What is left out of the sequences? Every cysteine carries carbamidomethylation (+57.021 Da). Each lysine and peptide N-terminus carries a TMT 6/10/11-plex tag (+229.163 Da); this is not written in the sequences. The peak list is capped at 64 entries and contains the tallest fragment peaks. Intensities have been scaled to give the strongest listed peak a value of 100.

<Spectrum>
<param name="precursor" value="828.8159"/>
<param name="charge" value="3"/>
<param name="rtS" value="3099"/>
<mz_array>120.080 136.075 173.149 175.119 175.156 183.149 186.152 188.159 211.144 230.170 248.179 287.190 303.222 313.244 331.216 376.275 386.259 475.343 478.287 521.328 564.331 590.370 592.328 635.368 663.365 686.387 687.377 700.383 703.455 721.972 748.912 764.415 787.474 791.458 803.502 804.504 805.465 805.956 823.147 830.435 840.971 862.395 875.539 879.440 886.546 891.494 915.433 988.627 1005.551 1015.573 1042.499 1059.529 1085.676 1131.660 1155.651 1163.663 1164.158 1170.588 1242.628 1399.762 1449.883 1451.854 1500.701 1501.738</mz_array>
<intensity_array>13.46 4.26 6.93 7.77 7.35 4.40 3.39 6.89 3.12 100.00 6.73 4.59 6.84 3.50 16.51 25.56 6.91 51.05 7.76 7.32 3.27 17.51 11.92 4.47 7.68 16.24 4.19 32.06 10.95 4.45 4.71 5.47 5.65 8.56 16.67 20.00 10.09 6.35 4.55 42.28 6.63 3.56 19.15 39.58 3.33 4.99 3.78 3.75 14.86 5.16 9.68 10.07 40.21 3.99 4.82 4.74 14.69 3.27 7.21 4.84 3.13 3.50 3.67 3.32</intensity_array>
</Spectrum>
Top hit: TFNATDYKPIATIDVK
Match confidence: high, 99%
PTMs: only the fixed ones
Formula: C106[13C]12H189N22[15N]3O32
Calculated monoisotopic mass: 2483.4244 Da
Precursor error: +0.6 ppm
Bond coverage: 15 of 15
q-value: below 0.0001
Protein's organism: Homo sapiens
Order not fixed by the main ion series: none
Fragment annotation:
- 120.080: imm F
- 136.075: imm Y
- 183.149: internal PI-CO
- 211.144: internal PI
- 230.170: whole tag
- 303.222: a1
- 331.216: b1
- 376.275: y1
- 475.343: y2
- 478.287: b2
- 521.328: internal YK
- 564.331: a3
- 590.370: y3
- 592.328: b3
- 635.368: a4
- 663.365: b4
- 700.383: b8 2+
- 703.455: y4
- 721.972: y9 2+
- 748.912: b9 2+
- 764.415: b5
- 787.474: y5-NH3
- 803.502: y10 2+
- 804.504: y5
- 823.147: precursor-NH3 3+
- 840.971: b11 2+
- 875.539: y6
- 879.440: b6
- 891.494: b12 2+
- 988.627: y7
- 1005.551: b14 2+
- 1042.499: b7
- 1085.676: y8
- 1399.762: b8

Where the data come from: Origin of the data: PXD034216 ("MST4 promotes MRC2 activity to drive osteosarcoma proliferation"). Sample species: Homo sapiens. Protease used: trypsin. The mass spectrometer used was Orbitrap Fusion, with HCD as the fragmentation method.